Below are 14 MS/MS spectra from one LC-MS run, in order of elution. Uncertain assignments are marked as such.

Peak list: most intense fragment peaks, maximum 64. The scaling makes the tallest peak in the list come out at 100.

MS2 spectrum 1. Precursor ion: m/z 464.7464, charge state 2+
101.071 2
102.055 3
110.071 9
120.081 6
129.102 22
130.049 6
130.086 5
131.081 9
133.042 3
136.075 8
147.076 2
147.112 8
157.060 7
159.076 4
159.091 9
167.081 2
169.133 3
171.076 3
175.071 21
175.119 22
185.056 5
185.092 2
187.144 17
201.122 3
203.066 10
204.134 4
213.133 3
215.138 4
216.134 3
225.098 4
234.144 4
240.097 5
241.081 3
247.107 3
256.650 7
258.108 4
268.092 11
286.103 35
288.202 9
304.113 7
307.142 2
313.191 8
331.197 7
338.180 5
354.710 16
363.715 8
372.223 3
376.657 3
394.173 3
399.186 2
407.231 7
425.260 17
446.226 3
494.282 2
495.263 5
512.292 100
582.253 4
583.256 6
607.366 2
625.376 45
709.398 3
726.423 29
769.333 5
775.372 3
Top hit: unidentified

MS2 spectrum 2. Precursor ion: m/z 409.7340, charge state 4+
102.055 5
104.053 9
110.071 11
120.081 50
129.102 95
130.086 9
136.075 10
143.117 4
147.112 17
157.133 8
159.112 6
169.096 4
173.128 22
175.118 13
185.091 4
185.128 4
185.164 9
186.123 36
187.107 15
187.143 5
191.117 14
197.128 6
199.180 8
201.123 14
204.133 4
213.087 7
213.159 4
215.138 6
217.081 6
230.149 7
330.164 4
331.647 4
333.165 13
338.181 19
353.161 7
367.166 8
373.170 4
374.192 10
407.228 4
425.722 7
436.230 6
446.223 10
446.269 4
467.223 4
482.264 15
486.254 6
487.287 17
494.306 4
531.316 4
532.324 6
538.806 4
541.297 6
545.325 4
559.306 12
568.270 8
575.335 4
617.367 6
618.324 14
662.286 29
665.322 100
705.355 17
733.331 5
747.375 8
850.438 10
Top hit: TKSELLLGKPTEYR at M+1
Match confidence: 0.99
Peak labels: 175.118 y1; 338.181 y2; 467.223 y3; 568.270 y4; 665.322 y5; 333.165 y5²⁺; 850.438 y7; 425.722 y7²⁺; 482.264 y8²⁺; 538.806 y9²⁺; 230.149 b2; 446.223 b4; 559.306 b5; 541.297 b5-H2O; 330.164 SEL internal; 102.055 imm(E); 136.075 imm(Y)

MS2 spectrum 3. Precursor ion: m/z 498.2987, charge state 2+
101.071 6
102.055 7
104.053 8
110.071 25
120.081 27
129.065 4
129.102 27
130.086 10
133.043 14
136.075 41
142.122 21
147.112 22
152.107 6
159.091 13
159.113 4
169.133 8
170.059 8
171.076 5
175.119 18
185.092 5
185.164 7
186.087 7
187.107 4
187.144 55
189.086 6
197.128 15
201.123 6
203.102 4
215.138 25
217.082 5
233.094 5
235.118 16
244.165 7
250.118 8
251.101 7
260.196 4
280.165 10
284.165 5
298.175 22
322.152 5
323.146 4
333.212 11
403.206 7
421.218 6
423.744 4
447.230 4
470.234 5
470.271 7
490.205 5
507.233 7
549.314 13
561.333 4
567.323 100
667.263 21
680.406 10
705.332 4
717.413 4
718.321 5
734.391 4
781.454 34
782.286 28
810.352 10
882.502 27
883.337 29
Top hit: ITTIPHSVK
Match confidence: 0.99
Peak labels: 147.112 y1; 333.212 y3; 470.271 y4; 567.323 y5; 284.165 y5²⁺; 680.406 y6; 781.454 y7; 882.502 y8; 215.138 b2; 129.102 y1-H2O; 130.086 y1-NH3; 549.314 y5-H2O; 197.128 b2-H2O; 298.175 b3-H2O; 187.144 a2; 159.113 SV-CO internal; 185.092 TT-H2O internal; 187.107 SV internal; 203.102 TT internal; 235.118 PH internal; 322.152 PHS internal; 421.218 PHSV internal; 110.071 imm(H)

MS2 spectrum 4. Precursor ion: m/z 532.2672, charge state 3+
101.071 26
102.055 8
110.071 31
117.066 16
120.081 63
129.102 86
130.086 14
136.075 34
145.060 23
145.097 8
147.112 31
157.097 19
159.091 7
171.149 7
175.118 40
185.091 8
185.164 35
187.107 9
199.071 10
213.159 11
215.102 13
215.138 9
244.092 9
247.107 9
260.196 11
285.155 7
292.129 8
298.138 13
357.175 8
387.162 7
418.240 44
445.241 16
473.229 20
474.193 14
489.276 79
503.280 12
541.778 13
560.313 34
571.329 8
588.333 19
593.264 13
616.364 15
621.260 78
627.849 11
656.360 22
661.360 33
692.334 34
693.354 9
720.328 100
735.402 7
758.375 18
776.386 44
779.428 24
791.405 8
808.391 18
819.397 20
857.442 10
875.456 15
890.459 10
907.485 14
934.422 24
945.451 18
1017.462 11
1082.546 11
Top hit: SGSGFLVHDQATFAR at M+2
Match confidence: 0.60
Peak labels: 175.118 y1; 808.391 y7; 945.451 y8; 473.229 y8²⁺; 145.060 b2; 117.066 a2; 101.071 imm(Q); 110.071 imm(H); 120.081 imm(F)

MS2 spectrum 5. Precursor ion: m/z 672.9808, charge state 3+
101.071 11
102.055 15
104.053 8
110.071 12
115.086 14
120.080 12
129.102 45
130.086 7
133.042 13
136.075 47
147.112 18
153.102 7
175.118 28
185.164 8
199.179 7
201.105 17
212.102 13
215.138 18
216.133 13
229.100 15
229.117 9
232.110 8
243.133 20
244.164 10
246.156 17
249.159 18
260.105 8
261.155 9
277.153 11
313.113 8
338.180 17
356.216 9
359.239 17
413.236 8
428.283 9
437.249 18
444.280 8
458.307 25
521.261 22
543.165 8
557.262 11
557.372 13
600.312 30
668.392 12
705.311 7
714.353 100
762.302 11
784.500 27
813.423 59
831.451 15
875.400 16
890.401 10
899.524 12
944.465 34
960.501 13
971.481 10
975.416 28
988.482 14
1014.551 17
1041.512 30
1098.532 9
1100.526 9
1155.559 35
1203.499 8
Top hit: SKEQEC[Carbamidomethyl]VGGPMVNYVYR at M+1
Match confidence: 0.99
Peak labels: 175.118 y1; 338.180 y2; 437.249 y3; 600.312 y4; 714.353 y5; 813.423 y6; 944.465 y7; 1041.512 y8; 521.261 y8²⁺; 1098.532 y9; 1155.559 y10; 216.133 b2; 762.302 b6; 975.416 b9; 1203.499 b11; 201.105 PM-CO internal; 212.102 GGP internal; 229.100 PM internal; 232.110 C[Carbamidomethyl]V-CO internal; 260.105 C[Carbamidomethyl]V internal; 101.071 imm(Q); 102.055 imm(E); 104.053 imm(M); 133.042 imm(C(cam)); 136.075 imm(Y)

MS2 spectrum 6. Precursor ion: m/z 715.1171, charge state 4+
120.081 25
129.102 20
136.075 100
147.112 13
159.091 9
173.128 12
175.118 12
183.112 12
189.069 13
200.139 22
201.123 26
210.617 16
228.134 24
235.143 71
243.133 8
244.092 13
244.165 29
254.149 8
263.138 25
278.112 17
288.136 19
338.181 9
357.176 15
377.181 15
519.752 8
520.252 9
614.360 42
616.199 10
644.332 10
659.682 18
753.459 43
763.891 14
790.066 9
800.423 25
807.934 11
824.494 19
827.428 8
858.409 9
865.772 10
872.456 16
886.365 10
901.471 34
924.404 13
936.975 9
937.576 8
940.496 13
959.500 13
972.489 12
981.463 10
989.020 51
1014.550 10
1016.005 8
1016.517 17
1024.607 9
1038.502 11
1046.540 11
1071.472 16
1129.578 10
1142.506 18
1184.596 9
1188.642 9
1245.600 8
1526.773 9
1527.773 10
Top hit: VYNLEFN[Deamidated]PPKQPGKDDITGEPLTQR
Match confidence: 0.65
Could also be: VYNLEFNPPKQPGKDDITGEPLTQR at M+1 (prob. 0.25)
Deamidation and a 13C precursor both add about 1 Da.
Peak labels (first sequence): 175.118 y1; 614.360 y5; 800.423 y7; 901.471 y8; 1014.550 y9; 1129.578 y10; 1526.773 y14; 763.891 y14²⁺; 940.496 y17²⁺; 989.020 y18²⁺; 659.682 y18³⁺; 1046.540 y19²⁺; 1184.596 y21²⁺; 790.066 y21³⁺; 865.772 y23³⁺; 263.138 b2; 377.181 b3; 235.143 a2; 200.139 NL-CO internal; 228.134 NL internal; 243.133 LE internal; 278.112 YN internal; 357.176 NLE internal; 120.081 imm(F); 136.075 imm(Y); 1527.773 y14 13C

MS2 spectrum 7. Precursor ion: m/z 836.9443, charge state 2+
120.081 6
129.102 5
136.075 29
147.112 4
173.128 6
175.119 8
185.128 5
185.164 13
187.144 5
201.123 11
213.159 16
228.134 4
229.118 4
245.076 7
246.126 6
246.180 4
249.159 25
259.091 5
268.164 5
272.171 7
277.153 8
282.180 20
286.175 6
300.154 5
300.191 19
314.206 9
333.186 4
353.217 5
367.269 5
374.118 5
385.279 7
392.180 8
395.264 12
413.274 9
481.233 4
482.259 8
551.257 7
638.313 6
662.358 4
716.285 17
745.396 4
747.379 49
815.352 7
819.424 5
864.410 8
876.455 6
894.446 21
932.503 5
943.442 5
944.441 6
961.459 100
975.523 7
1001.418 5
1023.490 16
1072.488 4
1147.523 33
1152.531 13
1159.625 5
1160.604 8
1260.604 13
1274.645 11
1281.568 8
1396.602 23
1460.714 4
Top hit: LVSLLGEPP[Oxidation]ENFDVK
Match confidence: 0.35
Peak labels: 147.112 y1; 246.180 y2; 864.410 y7; 961.459 y8; 481.233 y8²⁺; 1147.523 y10; 1260.604 y11; 1460.714 y13; 213.159 b2; 300.191 b3; 413.274 b4; 129.102 y1-H2O; 943.442 y8-H2O; 944.441 y8-NH3; 1072.488 y9-H2O; 282.180 b3-H2O; 395.264 b4-H2O; 185.164 a2; 385.279 a4; 300.154 LGE internal; 314.206 SLL internal; 716.285 PP[Oxidation]ENFD internal; 120.081 imm(F)

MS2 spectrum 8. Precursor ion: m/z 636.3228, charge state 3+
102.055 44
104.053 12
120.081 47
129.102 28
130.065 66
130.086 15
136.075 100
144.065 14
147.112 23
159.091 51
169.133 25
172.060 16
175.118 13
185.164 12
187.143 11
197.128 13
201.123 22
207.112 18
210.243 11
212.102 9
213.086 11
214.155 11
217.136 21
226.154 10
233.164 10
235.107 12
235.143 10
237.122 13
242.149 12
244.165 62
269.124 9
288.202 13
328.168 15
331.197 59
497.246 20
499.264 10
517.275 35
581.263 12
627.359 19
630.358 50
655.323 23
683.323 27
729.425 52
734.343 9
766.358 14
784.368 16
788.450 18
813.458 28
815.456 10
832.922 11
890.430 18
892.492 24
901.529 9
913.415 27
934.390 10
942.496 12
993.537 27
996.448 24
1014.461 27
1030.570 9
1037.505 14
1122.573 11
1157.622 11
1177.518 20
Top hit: ERPNWTETYVLWSPK at M+1
Match confidence: 0.99
Peak labels: 147.112 y1; 244.165 y2; 331.197 y3; 517.275 y4; 630.358 y5; 729.425 y6; 892.492 y7; 993.537 y8; 1122.573 y9; 497.246 b4; 683.323 b5; 784.368 b6; 913.415 b7; 1014.461 b8; 1177.518 b9; 129.102 y1-H2O; 130.086 y1-NH3; 226.154 y2-H2O; 499.264 y4-H2O; 269.124 b2-NH3; 766.358 b6-H2O; 996.448 b8-H2O; 102.055 a1; 212.102 PN internal; 136.075 imm(Y); 159.091 imm(W)

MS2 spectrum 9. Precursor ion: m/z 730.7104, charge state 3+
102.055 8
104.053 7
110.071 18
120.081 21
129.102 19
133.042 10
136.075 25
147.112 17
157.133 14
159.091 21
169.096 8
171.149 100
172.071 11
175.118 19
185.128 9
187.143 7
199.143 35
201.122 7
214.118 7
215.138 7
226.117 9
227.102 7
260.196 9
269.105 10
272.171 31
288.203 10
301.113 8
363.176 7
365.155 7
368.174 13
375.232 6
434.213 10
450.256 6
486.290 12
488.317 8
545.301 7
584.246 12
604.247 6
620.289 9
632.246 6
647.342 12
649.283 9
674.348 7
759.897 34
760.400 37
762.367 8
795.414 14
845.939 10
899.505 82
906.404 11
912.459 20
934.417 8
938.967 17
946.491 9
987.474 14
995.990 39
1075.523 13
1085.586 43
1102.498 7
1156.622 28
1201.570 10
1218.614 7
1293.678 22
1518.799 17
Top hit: VVNGETAPQHAWPWQISLR at M+1
Match confidence: 0.90
Could also be: VVN[Deamidated]GETAPQHAWPWQISLR (prob. 0.10)
Deamidation and a 13C precursor both add about 1 Da.
Peak labels (first sequence): 175.118 y1; 288.203 y2; 375.232 y3; 488.317 y4; 899.505 y7; 450.256 y7²⁺; 1085.586 y8; 1156.622 y9; 1293.678 y10; 647.342 y10²⁺; 1518.799 y12; 759.897 y12²⁺; 795.414 y13²⁺; 845.939 y14²⁺; 938.967 y16²⁺; 995.990 y17²⁺; 199.143 b2; 987.474 y17-NH3²⁺; 171.149 a2; 169.096 AP internal; 172.071 NG internal; 201.122 IS internal; 214.118 VN internal; 226.117 PQ internal; 301.113 NGE internal; 363.176 PQH internal; 434.213 APQH internal; 620.289 PQHAW internal; 102.055 imm(E); 110.071 imm(H); 159.091 imm(W); 760.400 y12²⁺ 13C

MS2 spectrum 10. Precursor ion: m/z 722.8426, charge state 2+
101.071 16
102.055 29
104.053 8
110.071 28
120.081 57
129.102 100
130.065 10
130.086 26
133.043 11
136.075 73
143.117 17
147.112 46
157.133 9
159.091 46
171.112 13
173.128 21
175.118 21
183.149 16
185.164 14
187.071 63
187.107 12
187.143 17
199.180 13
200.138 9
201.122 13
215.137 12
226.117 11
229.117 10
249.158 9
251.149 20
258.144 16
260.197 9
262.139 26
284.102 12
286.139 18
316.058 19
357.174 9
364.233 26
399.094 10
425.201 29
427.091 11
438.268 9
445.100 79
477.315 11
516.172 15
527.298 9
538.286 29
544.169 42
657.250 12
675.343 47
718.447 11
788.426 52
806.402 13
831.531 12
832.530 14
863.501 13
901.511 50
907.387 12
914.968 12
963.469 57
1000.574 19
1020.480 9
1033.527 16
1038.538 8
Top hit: C[Pyro-carbamidomethyl]DGEVILHLYDK
Match confidence: 0.70
Peak labels: 147.112 y1; 262.139 y2; 425.201 y3; 538.286 y4; 675.343 y5; 788.426 y6; 901.511 y7; 1000.574 y8; 316.058 b3; 445.100 b4; 544.169 b5; 657.250 b6; 907.387 b8; 1020.480 b9; 129.102 y1-H2O; 130.086 y1-NH3; 427.091 b4-H2O; 516.172 a5; 187.071 GE internal; 201.122 EV-CO internal; 229.117 EV internal; 251.149 LH internal; 286.139 GEV internal; 364.233 ILH internal; 477.315 ILHL internal; 527.298 LHLY internal; 102.055 imm(E); 110.071 imm(H); 136.075 imm(Y)

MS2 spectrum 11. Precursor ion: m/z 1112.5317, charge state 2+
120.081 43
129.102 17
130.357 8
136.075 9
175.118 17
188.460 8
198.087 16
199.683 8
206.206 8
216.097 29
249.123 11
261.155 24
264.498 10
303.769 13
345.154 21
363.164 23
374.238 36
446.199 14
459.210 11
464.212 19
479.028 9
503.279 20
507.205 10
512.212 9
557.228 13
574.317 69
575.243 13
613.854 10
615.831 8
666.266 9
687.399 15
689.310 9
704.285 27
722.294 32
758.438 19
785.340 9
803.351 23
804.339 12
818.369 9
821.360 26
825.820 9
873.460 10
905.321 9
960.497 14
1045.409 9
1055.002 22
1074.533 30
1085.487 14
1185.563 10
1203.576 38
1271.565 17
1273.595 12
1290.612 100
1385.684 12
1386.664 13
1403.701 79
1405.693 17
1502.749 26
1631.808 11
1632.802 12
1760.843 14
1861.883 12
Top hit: none found

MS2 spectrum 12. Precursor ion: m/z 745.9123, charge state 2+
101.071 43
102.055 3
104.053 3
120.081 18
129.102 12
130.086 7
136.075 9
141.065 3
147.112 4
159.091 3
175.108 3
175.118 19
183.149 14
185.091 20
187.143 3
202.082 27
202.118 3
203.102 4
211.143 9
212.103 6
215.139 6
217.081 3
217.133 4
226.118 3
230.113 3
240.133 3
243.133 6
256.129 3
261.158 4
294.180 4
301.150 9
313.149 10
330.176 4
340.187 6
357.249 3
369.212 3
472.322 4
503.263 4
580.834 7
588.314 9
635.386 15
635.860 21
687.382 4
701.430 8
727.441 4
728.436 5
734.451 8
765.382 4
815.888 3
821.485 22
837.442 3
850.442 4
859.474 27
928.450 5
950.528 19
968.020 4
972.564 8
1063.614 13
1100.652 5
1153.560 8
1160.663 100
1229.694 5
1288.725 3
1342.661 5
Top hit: unknown

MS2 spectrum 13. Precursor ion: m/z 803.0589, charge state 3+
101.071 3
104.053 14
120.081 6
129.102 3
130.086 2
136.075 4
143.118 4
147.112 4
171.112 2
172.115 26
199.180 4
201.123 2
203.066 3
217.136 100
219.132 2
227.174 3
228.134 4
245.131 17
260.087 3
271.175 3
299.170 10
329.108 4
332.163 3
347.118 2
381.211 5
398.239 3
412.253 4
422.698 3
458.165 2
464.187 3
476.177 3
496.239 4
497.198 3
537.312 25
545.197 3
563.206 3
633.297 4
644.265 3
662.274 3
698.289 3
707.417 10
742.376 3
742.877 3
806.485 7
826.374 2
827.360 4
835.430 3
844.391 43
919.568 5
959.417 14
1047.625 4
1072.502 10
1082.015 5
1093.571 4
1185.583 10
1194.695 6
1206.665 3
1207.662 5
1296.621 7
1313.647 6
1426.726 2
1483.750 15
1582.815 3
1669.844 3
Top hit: MISDGSFSVGIQLLDPNHDYAK
Match confidence: 0.99
Peak labels: 147.112 y1; 381.211 y3; 496.239 y4; 633.297 y5; 844.391 y7; 422.698 y7²⁺; 959.417 y8; 1072.502 y9; 1185.583 y10; 1313.647 y11; 1426.726 y12; 1483.750 y13; 742.376 y13²⁺; 1582.815 y14; 1669.844 y15; 835.430 y15²⁺; 1082.015 y20²⁺; 245.131 b2; 332.163 b3; 129.102 y1-H2O; 130.086 y1-NH3; 201.123 y2-NH3; 826.374 y7-H2O; 827.360 y7-NH3; 1296.621 y11-NH3; 217.136 a2; 143.118 GI-CO internal; 171.112 GI internal; 199.180 LL-CO internal; 203.066 SD internal; 227.174 LL internal; 260.087 SDG internal; 299.170 GIQ internal; 347.118 SDGS internal; 398.239 VGIQ internal; 412.253 GIQL internal; 464.187 DPNH internal; 698.289 PNHDYA internal; 101.071 imm(Q); 104.053 imm(M); 120.081 imm(F); 136.075 imm(Y); 742.877 y13²⁺ 13C

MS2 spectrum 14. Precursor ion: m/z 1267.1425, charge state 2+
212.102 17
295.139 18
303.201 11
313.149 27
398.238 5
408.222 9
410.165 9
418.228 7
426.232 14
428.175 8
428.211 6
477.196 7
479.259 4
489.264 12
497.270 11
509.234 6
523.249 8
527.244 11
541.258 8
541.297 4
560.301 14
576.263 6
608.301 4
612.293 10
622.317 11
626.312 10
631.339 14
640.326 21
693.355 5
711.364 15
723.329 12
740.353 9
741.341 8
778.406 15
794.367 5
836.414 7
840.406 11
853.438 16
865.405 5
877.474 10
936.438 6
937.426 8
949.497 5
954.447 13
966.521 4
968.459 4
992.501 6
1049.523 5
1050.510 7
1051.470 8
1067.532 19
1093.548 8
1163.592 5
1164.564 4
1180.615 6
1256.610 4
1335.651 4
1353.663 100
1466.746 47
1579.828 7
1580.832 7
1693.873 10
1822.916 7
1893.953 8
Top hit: VN[Deamidated]PNALTENILPYTDVFAAADGVK
Match confidence: 0.50
Could also be: VNPN[Deamidated]ALTENILPYTDVFAAADGVK (prob. 0.40)
Positional isomers that this scan does not fully resolve.
Peak labels (first sequence): 303.201 y3; 418.228 y4; 489.264 y5; 560.301 y6; 631.339 y7; 778.406 y8; 877.474 y9; 992.501 y10; 1093.548 y11; 1256.610 y12; 1353.663 y13; 1466.746 y14; 1579.828 y15; 1693.873 y16; 1822.916 y17; 711.364 b7; 840.406 b8; 954.447 b9; 1067.532 b10; 1180.615 b11; 1335.651 y13-H2O; 693.355 b7-H2O; 936.438 b9-H2O; 937.426 b9-NH3; 1049.523 b10-H2O; 1050.510 b10-NH3; 1163.592 b11-NH3; 212.102 PN internal; 477.196 PYTD internal; 497.270 PNALT internal; 576.263 PYTDV internal; 626.312 PNALTE internal; 723.329 PYTDVF internal; 1580.832 y15 13C

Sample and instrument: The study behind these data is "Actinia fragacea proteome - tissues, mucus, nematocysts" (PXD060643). The sample analysed here came from Actinia fragacea. Experimental condition: material: nematocysts; extract: SDT buffer protein extract, trypsin digest. The proteins underwent trypsin digestion. These spectra were measured on Q Exactive HF.